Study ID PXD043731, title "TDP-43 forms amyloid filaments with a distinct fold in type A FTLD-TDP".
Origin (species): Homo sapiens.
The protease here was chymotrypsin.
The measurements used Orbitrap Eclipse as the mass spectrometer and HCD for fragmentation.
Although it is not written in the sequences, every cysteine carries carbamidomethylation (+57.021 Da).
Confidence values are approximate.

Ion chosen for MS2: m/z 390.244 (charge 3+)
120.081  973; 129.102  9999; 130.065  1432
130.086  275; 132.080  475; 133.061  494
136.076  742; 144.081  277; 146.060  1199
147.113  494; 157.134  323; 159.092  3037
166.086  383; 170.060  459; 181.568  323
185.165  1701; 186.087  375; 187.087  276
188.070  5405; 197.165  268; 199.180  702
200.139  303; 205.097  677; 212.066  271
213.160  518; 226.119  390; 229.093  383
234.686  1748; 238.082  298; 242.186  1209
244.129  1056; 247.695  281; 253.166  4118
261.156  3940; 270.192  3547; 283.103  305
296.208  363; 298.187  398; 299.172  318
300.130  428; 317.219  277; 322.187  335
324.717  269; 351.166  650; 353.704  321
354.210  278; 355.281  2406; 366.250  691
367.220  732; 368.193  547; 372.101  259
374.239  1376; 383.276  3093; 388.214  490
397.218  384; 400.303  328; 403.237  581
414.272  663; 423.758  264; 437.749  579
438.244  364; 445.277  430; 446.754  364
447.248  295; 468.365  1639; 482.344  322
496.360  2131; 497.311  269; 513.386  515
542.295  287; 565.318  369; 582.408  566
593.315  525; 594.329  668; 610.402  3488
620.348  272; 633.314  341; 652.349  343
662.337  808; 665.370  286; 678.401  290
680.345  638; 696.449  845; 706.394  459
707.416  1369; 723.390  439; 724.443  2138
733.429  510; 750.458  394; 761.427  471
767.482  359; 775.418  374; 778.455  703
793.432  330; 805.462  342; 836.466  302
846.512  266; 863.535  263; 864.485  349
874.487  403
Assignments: 133.061 -> y1, 244.129 -> y2-NH3, 253.166 -> b2-NH3, 261.156 -> y2, 270.192 -> b2, 299.172 -> int(NAI), 300.130 -> int(NNA), 354.210 -> b6-NH3++, 355.281 -> a3, 366.250 -> b3-NH3, 374.239 -> y3, 383.276 -> b3, 445.277 -> y4, 468.365 -> a4, 496.360 -> b4, 542.295 -> y5-NH3, 582.408 -> a5, 610.402 -> b5, 696.449 -> a6, 707.416 -> b6-NH3, 724.443 -> b6, 778.455 -> b7-NH3
Candidates: {"IRLINNAIKN": "99%"}
Modified residues: none
Molecular formula: C51H93N17O14
Monoisotopic mass: 1167.7088 Da
Cleavages seen: 8 of 9
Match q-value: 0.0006
Measured neutral mass: 1167.710 Da
Peptide ends: one end was not made by the enzyme